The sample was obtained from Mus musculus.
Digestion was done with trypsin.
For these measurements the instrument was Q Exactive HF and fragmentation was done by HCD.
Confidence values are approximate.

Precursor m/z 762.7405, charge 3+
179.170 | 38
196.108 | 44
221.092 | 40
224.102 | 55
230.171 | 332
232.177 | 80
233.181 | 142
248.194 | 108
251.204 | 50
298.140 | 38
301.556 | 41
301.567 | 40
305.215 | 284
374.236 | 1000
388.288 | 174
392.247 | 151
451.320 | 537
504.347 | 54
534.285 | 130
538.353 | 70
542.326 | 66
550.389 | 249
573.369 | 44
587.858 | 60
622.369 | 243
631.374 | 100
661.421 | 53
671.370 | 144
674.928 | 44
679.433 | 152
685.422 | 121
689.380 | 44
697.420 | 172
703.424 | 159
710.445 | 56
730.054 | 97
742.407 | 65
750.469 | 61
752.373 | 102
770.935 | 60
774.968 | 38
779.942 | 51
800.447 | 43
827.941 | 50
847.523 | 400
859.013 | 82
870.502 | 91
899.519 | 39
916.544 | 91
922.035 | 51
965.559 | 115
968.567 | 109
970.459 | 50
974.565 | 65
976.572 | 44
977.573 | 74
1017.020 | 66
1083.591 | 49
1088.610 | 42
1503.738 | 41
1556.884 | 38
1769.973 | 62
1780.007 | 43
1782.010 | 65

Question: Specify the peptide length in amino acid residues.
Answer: Length: 12 residues.

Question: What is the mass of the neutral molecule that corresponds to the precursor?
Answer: Taking the proton mass 1.00728 off the m/z and then multiplying by 3 gives 2285.200 Da.

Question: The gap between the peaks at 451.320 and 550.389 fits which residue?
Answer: Here the gap is 99.069, a match for valine (V) with its residue mass of 99.068.

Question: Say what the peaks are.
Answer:
- 451.320: y1
- 847.523: y5
- 305.215: intact tag
- 550.389: y2
- 679.433: y3
- 671.370: b4-H3PO4
- 916.544: y6-H3PO4
- 859.013: y11-H3PO4++
- 542.326: b3-H3PO4
- 742.407: b5-H3PO4
- 750.469: y4
- 587.858: b6-H3PO4++
- 710.445: y8-H3PO4++
- 661.421: y3-H2O
- 674.928: y7-H3PO4++
- 774.968: y9-H3PO4++
- 298.140: internal PAE

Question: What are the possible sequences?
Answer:
1) (+304.21)-S(+79.97)PAEAK(+304.21)S(+79.97)PAEVK(+304.21): 99%

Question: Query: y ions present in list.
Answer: y1, y2, y3, y4 and y5.

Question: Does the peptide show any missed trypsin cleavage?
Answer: 1, located after K6.

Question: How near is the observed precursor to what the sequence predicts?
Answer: Error in ppm: +4.6 (calculated m/z 762.7370).

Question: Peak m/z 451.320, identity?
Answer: m/z 451.320 = y1; the last residue (K), charge 1+.